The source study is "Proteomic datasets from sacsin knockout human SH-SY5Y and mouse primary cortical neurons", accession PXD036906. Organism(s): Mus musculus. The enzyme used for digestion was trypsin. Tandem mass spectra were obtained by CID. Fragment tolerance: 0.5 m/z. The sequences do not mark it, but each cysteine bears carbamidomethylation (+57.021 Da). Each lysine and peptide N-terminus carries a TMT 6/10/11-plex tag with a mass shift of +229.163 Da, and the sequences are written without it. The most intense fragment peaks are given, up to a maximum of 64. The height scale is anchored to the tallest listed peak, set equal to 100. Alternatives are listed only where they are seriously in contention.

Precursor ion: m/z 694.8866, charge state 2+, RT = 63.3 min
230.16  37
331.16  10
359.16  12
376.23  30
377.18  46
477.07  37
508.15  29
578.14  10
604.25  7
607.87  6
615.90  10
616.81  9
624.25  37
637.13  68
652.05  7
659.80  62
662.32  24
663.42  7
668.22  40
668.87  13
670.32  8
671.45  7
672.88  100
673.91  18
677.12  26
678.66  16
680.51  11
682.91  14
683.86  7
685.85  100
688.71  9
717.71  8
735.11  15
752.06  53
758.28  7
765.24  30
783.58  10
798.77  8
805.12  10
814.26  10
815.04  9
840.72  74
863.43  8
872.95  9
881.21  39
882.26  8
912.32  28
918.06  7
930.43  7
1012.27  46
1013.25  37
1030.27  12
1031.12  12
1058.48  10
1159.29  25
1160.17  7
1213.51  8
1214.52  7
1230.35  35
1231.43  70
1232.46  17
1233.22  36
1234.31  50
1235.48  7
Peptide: FMEQFTK
Confidence: almost certain
Mods: only the fixed ones; Elemental formula: C59[13C]8H103N11[15N]2O16S; Calculated monoisotopic mass: 1387.7576 Da; Explained intensity: 37%; Cleavages seen: 6 of 6; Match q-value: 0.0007; Protein match: Huntingtin-interacting protein 1 (Hip1, Q8VD75); Protein positions: 262-268; Taxon: Mus musculus; Order taken from the database: none
Ion assignments: 359.16 = y1-NH3+ | 376.23 = y1+ | 377.18 = b1+ | 477.07 = y2+ | 508.15 = b2+ | 624.25 = y3+ | 637.13 = b3+ | 685.85 = p-H2O++ | 752.06 = y4+ | 765.24 = b4+ | 863.43 = y5-H2O+ | 881.21 = y5+ | 882.26 = y5+ iso1 | 912.32 = b5+ | 1012.27 = y6+